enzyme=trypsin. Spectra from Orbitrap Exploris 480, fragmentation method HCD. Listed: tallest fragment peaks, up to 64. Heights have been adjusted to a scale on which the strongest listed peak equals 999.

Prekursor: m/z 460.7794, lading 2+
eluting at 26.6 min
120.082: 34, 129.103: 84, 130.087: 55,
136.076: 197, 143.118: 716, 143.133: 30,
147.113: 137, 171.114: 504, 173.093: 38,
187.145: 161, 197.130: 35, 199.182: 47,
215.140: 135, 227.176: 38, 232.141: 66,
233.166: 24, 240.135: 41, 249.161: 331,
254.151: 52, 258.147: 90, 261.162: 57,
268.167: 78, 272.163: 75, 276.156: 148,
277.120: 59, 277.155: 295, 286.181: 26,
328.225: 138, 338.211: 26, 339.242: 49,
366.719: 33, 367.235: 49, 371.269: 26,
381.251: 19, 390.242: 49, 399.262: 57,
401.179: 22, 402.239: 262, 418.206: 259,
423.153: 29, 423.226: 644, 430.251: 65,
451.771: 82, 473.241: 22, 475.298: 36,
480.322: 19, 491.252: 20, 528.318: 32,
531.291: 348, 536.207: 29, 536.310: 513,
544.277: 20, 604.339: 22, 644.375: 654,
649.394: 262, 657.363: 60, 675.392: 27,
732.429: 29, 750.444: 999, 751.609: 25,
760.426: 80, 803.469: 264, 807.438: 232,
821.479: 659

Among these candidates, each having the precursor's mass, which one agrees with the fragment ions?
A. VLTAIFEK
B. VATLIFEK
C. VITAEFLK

Candidate B. The number of matched b and y ions is 5 for A, 9 for B and 3 for C.

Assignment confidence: 99%
Assignments:
147.113 y1
276.156 y2
423.226 y3
536.310 y4
649.394 y5
750.444 y6
821.479 y7
171.114 b2
272.163 b3
129.103 y1-H2O
130.087 y1-NH3
258.147 y2-H2O
732.429 y6-H2O
366.719 y6-H2O(2+)
803.469 y7-H2O
402.239 y7-H2O(2+)
254.151 b3-H2O
367.235 b4-H2O
480.322 b5-H2O
143.118 a2
451.771 precursor-H2O(2+)
173.093 AT internal
187.145 TL-CO internal
197.130 TL-H2O internal
199.182 LI-CO internal
215.140 TL internal
227.176 LI internal
233.166 IF-CO internal
261.162 IF internal
277.120 FE internal
328.225 TLI internal
399.262 ATLI internal
120.082 imm(F)
Probably co-isolated: IYLLGEGR, 2+, precursor 460.77. Ions: y2 232.141, b2 277.155, b3 390.242, y4 418.206, y5 531.291, y6 644.375, y7 807.438